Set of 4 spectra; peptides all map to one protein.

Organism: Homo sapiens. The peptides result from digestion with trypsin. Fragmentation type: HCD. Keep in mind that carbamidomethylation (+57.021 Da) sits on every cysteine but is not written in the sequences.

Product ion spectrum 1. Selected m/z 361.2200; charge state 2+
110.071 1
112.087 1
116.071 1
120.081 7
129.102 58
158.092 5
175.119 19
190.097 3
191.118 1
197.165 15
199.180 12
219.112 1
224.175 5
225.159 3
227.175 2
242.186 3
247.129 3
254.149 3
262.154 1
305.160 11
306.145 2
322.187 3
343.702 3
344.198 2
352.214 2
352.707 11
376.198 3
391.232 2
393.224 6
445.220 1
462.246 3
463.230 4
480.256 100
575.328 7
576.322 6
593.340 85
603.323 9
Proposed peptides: {"KLSAFR": "near certain, 99%"}
What each peak is:
112.087 immonium R-NH3
120.081 immonium F
158.092 y_1-NH3
175.119 y_1
191.118 int(AF-CO)
219.112 int(AF)
224.175 b_2-H2O
225.159 b_2-NH3
242.186 b_2
305.160 y_2-NH3
306.145 int(SAF)
322.187 y_2
352.214 precursor-H2O 2+
352.707 precursor-NH3 2+
376.198 y_3-NH3
393.224 y_3
462.246 y_4-H2O
463.230 y_4-NH3
480.256 y_4
575.328 y_5-H2O
593.340 y_5

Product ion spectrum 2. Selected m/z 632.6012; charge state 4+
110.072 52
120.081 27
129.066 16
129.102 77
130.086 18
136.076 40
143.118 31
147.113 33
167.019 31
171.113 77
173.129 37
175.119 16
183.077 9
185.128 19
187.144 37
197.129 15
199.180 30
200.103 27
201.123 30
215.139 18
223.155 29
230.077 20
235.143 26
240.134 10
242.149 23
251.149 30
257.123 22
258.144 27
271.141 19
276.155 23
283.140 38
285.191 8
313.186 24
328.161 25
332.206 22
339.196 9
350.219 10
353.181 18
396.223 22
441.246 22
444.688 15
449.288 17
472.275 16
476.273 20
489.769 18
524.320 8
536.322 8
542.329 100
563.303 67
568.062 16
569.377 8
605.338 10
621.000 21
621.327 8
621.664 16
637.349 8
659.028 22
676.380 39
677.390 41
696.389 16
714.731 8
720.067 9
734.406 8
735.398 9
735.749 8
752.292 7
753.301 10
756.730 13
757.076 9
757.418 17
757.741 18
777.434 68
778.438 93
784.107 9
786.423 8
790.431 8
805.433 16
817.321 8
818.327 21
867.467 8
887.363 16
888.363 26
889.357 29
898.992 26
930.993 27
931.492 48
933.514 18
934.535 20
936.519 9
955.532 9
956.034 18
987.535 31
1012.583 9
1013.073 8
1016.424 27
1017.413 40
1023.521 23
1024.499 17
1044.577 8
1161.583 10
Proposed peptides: {"LGAQALLGAAKM[+15.9949]LLHSEQHPGQLK": "near certain, 99%"}
What each peak is:
110.072 immonium H
129.102 y_1-H2O
130.086 y_1-NH3
143.118 a_2
147.113 y_1
171.113 b_2
200.103 int(GAA)
242.149 b_3
257.123 int(GAQ)
271.141 int(AQA)
283.140 int(PGQ)
313.186 int(QAL)
328.161 int(GAQA)
353.181 b_4-NH3
396.223 int(PGQL)
441.246 b_5
536.322 b_6-H2O
542.329 y_5
621.000 y_17 3+
696.389 y_19 3+
720.067 y_20 3+
756.730 b_22 3+
778.438 b_9-NH3
786.423 y_22 3+
790.431 y_7-NH3
805.433 y_23 3+
898.992 y_17-CH4SO 2+
930.993 y_17 2+
931.492 y_17 2+ isotope
955.532 y_18-CH4SO 2+
956.034 y_18-CH4SO 2+ isotope
987.535 y_18 2+
1023.521 y_9

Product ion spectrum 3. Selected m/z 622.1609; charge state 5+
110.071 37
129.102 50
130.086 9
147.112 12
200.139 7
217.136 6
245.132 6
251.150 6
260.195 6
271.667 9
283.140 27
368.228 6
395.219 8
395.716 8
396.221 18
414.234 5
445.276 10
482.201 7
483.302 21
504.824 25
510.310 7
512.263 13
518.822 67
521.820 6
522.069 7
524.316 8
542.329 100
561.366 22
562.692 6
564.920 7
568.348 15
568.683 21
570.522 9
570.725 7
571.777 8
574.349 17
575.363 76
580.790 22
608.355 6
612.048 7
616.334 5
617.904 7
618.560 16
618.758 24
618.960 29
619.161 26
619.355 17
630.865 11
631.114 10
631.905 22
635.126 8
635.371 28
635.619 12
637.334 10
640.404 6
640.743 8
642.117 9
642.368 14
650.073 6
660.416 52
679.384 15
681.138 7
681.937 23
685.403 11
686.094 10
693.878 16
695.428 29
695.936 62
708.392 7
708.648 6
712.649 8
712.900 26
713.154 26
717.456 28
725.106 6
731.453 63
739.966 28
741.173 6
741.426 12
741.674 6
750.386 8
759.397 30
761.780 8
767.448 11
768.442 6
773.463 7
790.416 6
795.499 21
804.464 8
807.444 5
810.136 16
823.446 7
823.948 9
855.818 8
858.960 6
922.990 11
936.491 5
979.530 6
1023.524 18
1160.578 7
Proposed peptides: {"RLAVRLGAQALLGAAKMLLHSEQHPGQLK": "near certain, 99%"}
What each peak is:
110.071 immonium H
129.102 y_1-H2O
130.086 y_1-NH3
147.112 y_1
200.139 int(AK)
217.136 int(ML-CO)
245.132 int(ML)
251.150 int(LH)
260.195 y_2
271.667 y_5 2+
283.140 int(PGQ)
395.716 y_7-NH3 2+
396.221 int(PGQL)
445.276 y_4
482.201 int(HSEQ)
483.302 b_9 2+
510.310 b_10-NH3 2+
512.263 y_9 2+
518.822 b_10 2+
542.329 y_5
574.349 b_17 3+
575.363 b_11 2+
580.790 y_10 2+
612.048 b_18 3+
618.560 precursor-H2O 5+
618.758 precursor-NH3 5+
618.960 precursor-NH3 5+ isotope
619.161 precursor-NH3 5+ 2nd isotope
631.905 b_12 2+
637.334 y_11 2+
660.416 b_13 2+
679.384 y_6
693.878 y_12 2+
695.428 b_20 3+
695.936 b_14 2+
731.453 b_15 2+
750.386 y_13-H2O 2+
759.397 y_13 2+
767.448 b_22 3+
790.416 y_7-NH3
795.499 b_16 2+
807.444 y_7
810.136 b_23 3+
823.446 y_14 2+
823.948 y_14 2+ isotope
855.818 b_24 3+
858.960 y_15 2+
922.990 y_17 2+
936.491 y_8
979.530 y_18 2+
1023.524 y_9
1160.578 y_10

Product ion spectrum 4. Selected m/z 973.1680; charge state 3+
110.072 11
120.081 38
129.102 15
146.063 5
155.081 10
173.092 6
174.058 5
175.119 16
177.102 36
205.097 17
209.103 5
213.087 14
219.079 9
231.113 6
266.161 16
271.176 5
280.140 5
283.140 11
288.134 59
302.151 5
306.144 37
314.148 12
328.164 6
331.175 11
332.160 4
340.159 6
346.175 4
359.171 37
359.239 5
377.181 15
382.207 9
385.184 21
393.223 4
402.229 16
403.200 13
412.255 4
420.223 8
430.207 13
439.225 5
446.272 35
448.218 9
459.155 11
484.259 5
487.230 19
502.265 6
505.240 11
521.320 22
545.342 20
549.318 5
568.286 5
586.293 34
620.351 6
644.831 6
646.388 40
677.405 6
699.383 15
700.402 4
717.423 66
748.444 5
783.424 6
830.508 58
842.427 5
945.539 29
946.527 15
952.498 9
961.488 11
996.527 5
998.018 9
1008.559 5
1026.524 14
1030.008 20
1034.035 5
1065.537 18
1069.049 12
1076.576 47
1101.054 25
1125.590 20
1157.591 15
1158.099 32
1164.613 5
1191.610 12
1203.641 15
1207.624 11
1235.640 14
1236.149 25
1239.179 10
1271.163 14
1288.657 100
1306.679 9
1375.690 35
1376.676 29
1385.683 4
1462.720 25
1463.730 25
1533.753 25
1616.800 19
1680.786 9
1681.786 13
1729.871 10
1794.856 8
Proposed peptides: {"GFTAAGVLAAHKIM[+15.9949]ASSPDMDLATVSALR": "near certain, 99%"}
What each peak is:
110.072 immonium H
120.081 immonium F
155.081 int(TA-H2O)
173.092 int(TA)
175.119 y_1
177.102 a_2
205.097 b_2
209.103 int(AH)
213.087 int(PD)
219.079 int(M[+15.9949]A)
266.161 int(HK)
271.176 y_2-NH3
280.140 int(AAH)
288.134 b_3-H2O
306.144 b_3
359.171 b_4-H2O
359.239 y_3
377.181 b_4
393.223 int(LAAH)
420.223 a_5
430.207 b_5-H2O
446.272 y_4
448.218 b_5
459.155 int(PDMD)
487.230 b_6-H2O
505.240 b_6
545.342 y_5
586.293 b_7-H2O
644.831 y_12 2+
646.388 y_6
699.383 b_8-H2O
700.402 y_7-NH3
717.423 y_7
830.508 y_8
945.539 y_9
961.488 y_18 2+
996.527 b_11
1065.537 y_20 2+
1076.576 y_10
1125.590 y_22-CH4SO 2+
1157.591 y_22 2+
1158.099 y_22 2+ isotope
1191.610 y_11
1203.641 y_24-CH4SO 2+
1235.640 y_24 2+
1236.149 y_24 2+ isotope
1271.163 y_25 2+
1288.657 y_12
1306.679 y_26 2+
1375.690 y_13
1462.720 y_14
1463.730 y_14 isotope
1533.753 y_15
1616.800 y_16-CH4SO
1680.786 y_16
1681.786 y_16 isotope
1729.871 y_17-CH4SO

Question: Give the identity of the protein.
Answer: Pyrroline-5-carboxylate reductase 1, mitochondrial (PYCR1, P32322).

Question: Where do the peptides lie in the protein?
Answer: GFTAAGVLAAHKIMASSPDMDLATVSALR (18-46), KLSAFR (107-112), RLAVRLGAQALLGAAKMLLHSEQHPGQLK (200-228), LGAQALLGAAKMLLHSEQHPGQLK (205-228).

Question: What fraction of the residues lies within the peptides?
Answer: Coverage: 64 of 319 residues, 20%.